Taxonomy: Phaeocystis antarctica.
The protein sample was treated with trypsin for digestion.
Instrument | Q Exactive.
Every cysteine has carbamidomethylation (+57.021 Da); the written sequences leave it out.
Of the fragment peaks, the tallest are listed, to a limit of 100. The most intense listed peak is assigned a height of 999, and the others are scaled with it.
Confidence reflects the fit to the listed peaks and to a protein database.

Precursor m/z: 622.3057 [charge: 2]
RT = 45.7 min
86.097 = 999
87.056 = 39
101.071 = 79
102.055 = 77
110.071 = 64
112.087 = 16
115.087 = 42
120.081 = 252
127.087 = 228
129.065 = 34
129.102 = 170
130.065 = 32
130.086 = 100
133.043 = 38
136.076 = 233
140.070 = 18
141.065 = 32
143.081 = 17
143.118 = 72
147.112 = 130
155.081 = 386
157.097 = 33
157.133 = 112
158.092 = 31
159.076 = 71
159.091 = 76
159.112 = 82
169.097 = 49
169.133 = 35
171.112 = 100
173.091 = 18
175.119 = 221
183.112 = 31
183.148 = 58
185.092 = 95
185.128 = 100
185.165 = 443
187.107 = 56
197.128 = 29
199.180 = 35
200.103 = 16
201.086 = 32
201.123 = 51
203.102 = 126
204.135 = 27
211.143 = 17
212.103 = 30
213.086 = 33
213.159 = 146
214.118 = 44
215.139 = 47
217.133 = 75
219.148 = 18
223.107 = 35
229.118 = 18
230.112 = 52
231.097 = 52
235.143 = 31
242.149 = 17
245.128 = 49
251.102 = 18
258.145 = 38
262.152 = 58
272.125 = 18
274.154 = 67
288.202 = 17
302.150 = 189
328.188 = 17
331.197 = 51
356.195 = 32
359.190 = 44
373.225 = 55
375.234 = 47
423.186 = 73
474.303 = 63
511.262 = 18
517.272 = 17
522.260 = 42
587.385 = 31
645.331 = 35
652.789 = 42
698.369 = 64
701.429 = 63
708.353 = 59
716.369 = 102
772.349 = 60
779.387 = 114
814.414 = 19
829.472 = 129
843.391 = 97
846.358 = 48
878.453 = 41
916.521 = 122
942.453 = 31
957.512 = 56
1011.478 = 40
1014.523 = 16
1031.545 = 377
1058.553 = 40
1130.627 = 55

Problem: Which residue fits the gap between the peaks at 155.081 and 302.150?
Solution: The observed gap, 147.069, agrees with the residue mass of phenylalanine (F), 147.068.

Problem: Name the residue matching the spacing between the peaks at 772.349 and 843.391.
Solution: The match is alanine (A): gap 71.042, residue mass 71.037.

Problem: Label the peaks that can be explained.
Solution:
ion	m/z
Imm-E	102.055
Imm-F	120.081
a2	127.087
y1-H2O	129.102
y1-NH3	130.086
Imm-Y	136.076
y1	147.112
b2	155.081
y2-H2O	258.145
a3	274.154
b3	302.150
y3-CH4SO	359.190
y3	423.186
y4	522.260
y6-CH4SO	708.353
y6	772.349
y7-CH4SO	779.387
y7	843.391
y8	942.453

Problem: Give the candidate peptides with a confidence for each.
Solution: GPFVASYVM(+15.99)EK (99%)
Probably mixed in: IVDSGANIVLSR, 2+, precursor 622.35. Ions: y1 175.119, b2 213.159, y2 262.152, b3 328.188, y3 375.234, y4 474.303, y5 587.385, y6 701.429, y9 916.521, y10 1031.545